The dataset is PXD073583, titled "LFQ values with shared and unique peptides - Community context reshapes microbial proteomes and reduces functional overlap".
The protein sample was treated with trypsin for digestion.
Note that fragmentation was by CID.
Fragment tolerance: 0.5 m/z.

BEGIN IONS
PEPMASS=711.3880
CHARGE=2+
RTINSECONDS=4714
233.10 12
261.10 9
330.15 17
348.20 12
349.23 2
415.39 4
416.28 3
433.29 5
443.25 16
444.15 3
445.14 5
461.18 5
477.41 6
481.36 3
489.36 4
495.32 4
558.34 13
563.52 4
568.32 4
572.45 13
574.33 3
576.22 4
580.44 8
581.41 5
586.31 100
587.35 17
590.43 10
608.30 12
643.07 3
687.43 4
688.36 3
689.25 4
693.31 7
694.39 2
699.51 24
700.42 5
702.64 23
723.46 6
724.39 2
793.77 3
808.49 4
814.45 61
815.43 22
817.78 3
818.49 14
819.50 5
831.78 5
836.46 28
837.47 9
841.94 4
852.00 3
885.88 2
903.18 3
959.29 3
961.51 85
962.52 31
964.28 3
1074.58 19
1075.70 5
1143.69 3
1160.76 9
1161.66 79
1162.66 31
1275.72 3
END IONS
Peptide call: FLSLFDIPNLDK (almost certain, 99%)
Modified residues: none | Precursor error: +0.9 ppm | Bond coverage: 9 of 11 | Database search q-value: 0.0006 | From protein: Uncharacterized protein (SAMN02745229_04058, A0A1M6GAR0) | Protein positions: 445-456 | Precursor neutral mass: 1420.761 Da | Stretches of unproven order: F1-L2, N9-L10
Assigned peaks: 586.31 -> y5; 961.51 -> y8; 1161.66 -> y10; 814.45 -> y7; 1162.66 -> y10+i; 962.52 -> y8+i; 836.46 -> b7; 699.51 -> y6; 702.64 -> precursor-H2O^2; 815.43 -> y7+i; 1074.58 -> y9; 330.15 -> b3-H2O; 587.35 -> y5+i; 443.25 -> b4-H2O; 818.49 -> b7-H2O; 572.45 -> y10-H2O^2; 608.30 -> b5; 233.10 -> a2; 348.20 -> b3; 590.43 -> b5-H2O; 261.10 -> b2; 837.47 -> b7+i; 1160.76 -> b10; 580.44 -> a5; 723.46 -> b6; 461.18 -> b4; 433.29 -> a4; 700.42 -> y6+i; 1075.70 -> y9+i; 819.50 -> b7-H2O+i; 568.32 -> y5-H2O; 489.36 -> y4; 808.49 -> a7; 444.15 -> b4-H2O+i; 1275.72 -> b11; 481.36 -> y8^2; 724.39 -> b6+i